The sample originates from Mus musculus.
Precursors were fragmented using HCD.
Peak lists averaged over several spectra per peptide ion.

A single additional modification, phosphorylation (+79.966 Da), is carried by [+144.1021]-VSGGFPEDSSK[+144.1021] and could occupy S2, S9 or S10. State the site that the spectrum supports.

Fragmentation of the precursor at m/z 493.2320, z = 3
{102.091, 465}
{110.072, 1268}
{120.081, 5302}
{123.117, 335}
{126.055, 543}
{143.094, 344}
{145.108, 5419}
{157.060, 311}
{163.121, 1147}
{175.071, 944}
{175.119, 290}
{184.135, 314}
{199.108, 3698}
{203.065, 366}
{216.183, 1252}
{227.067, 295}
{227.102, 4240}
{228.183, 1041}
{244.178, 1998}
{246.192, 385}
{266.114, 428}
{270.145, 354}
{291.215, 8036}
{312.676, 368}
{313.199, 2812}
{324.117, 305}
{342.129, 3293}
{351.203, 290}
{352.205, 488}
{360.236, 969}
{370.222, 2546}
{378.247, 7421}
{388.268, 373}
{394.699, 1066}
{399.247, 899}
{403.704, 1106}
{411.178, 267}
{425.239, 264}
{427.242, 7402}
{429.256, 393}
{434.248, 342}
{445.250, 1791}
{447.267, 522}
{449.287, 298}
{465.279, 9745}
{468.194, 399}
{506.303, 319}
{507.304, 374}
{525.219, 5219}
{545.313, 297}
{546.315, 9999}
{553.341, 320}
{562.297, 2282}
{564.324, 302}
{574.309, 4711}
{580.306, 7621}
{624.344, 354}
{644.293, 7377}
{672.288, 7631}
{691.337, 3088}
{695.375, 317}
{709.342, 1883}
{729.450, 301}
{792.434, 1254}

S2 bears the modification, and the peptide is [+144.1021]-VS[+79.9663]GGFPEDSSK[+144.1021]. Take y3 at 465.279, y4 at 580.306 and b5 at 672.288: this evidence fits S2 and not S9. It is S2, and not S10, that fits y3 at 465.279, y4 at 580.306 and b5 at 672.288.

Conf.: confident
Fragment assignments: y1 (291.215), y2 (378.247), y3 (465.279), y4 (580.306), y5 (709.342), y6^2 (403.704), b1 (244.178), b2 (411.178), b3 (468.194), b4 (525.219), b5 (672.288), y2-H2O (360.236), y3-H2O (447.267), y4-H2O (562.297), y5-H2O (691.337), y6-H2O^2 (394.699), b2-H3PO4 (313.199), b3-H3PO4 (370.222), b4-H3PO4 (427.242), b5-H3PO4 (574.309), a1 (216.183), a5 (644.293), internal-SS-H2O (157.060), internal-SS (175.071), internal-PE-CO (199.108), internal-DS (203.065), internal-PE (227.102), internal-PED-H2O (324.117), internal-PED (342.129), Imm-F (120.081), cleaved tag (145.108)